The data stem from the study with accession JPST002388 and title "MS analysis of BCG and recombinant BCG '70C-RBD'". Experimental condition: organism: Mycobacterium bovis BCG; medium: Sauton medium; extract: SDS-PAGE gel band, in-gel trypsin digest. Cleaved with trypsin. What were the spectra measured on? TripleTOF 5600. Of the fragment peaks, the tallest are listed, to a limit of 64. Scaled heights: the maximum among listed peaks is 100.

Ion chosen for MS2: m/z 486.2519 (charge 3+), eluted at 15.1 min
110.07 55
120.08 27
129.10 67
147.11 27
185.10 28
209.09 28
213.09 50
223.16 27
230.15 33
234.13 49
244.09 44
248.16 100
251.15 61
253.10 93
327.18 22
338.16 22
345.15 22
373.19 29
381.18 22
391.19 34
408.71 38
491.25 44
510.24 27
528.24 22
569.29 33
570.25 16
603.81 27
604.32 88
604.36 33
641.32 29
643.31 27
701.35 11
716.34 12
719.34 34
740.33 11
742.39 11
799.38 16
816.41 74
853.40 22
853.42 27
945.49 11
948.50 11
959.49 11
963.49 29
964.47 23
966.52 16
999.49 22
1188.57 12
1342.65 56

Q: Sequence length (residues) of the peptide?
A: Peptide length = 12 residues.

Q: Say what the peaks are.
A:
- 147.11: y(1) +K
- 248.16: y(2) +T
- 491.25: y(4) +NE
- 604.32: y(5) +L
- 719.34: y(6) +D
- 816.41: y(7) +P
- 408.71: y(7)²⁺
- 963.49: y(8) +F
- 603.81: y(10)²⁺ +DK
- 251.15: b(2) +LH
- 641.32: b(5) +DKF
- 853.42: b(7) +PD
- 966.52: b(8) +L
- 230.15: y(2)-H2O
- 701.35: y(6)-H2O
- 799.38: y(7)-NH3
- 945.49: y(8)-H2O
- 1188.57: y(10)-H2O
- 948.50: b(8)-H2O
- 223.16: a(2)
- 185.10: int PD-CO
- 213.09: int PD
- 244.09: int NE
- 253.10: int HD
- 345.15: int NET
- 381.18: int HDK
- 110.07: imm(H)
- 120.08: imm(F)

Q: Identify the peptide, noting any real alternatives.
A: LHDKFPDLNETK
Certainty: very strong

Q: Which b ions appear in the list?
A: b2, b5, b7 and b8.

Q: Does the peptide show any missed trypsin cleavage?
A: 1 missed, following K4.